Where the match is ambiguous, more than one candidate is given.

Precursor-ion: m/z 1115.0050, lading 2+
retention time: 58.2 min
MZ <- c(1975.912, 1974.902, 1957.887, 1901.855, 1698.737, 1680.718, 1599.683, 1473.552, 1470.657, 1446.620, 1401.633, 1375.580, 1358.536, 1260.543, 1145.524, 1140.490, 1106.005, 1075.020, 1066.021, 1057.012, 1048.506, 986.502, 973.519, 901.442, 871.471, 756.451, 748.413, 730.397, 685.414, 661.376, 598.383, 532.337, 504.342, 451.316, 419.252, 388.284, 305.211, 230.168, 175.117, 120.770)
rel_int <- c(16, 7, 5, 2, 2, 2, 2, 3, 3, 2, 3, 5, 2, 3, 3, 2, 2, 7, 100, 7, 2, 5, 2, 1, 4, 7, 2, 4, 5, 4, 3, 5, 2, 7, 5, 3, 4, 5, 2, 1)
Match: (tmtpro)-NIES(ph)GNEDDDASFK(tmtpro)
Confidence in the match: 99%
Monoisotopic mass: 2228.0131 Da
Precursor mass error: -7.9 ppm
Cleavages seen: 10 of 13
Taxon: Homo sapiens
What each peak is: tag ion = 305.211 | b1 = 419.252 | y1 = 451.316 | a2 = 504.342 | b2 = 532.337 | y2 = 598.383 | b3 = 661.376 | y3 = 685.414 | b4-H3PO4 = 730.397 | y4 = 756.451 | y5 = 871.471 | y6 = 986.502 | precursor-H3PO4²⁺ = 1066.021 | precursor-H2O²⁺ = 1106.005 | b8-H3PO4 = 1145.524 | b9 = 1358.536 | b10-H3PO4 = 1375.580 | y10 = 1401.633 | b11-H3PO4 = 1446.620 | y11-H3PO4 = 1470.657 | b10 = 1473.552 | y12-H3PO4 = 1599.683 | b13-H3PO4 = 1680.718

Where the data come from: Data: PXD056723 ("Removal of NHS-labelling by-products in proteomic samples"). The study's record names Homo sapiens and Bos taurus. Digestion was done with trypsin. Mass spectrometer Orbitrap Ascend, fragmentation HCD.